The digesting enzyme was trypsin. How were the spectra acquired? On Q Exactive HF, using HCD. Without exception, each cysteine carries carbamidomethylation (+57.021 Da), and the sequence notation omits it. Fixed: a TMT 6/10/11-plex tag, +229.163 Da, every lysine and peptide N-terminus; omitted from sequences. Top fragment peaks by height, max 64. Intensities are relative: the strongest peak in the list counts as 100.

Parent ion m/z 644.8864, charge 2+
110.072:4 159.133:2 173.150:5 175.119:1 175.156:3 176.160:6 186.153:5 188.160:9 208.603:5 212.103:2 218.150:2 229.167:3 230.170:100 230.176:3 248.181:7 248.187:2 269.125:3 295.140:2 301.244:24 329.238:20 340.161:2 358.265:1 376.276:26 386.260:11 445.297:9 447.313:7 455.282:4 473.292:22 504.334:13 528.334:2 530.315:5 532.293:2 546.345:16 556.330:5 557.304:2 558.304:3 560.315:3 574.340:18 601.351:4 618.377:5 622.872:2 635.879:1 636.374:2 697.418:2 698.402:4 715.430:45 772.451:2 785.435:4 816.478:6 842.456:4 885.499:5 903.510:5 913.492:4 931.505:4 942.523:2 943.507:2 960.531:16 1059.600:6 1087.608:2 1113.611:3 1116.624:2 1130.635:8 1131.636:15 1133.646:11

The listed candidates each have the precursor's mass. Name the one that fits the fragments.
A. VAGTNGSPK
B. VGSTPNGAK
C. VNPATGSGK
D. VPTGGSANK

Option B, VGSTPNGAK.

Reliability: confident
Identified fragments:
- intact tag, 230.170
- y5, 715.430
- y1, 376.276
- a1, 301.244
- b3, 473.292
- b1, 329.238
- b4, 574.340
- a4, 546.345
- y8, 960.531
- y3, 504.334
- b2, 386.260
- a3, 445.297
- y2, 447.313
- y6, 816.478
- b4-H2O, 556.330
- y4, 618.377
- y7-H2O, 885.499
- y7, 903.510
- b7, 842.456
- b6, 785.435
- b8, 913.492
- y5-NH3, 698.402
- y4-NH3, 601.351
- b3-H2O, 455.282
- internal-PNG, 269.125
- internal-PNGA, 340.161
- internal-PN, 212.103
- precursor-NH3++, 636.374
- y8-H2O, 942.523
- y8-NH3, 943.507
- a2, 358.265
- precursor-H2O++, 635.879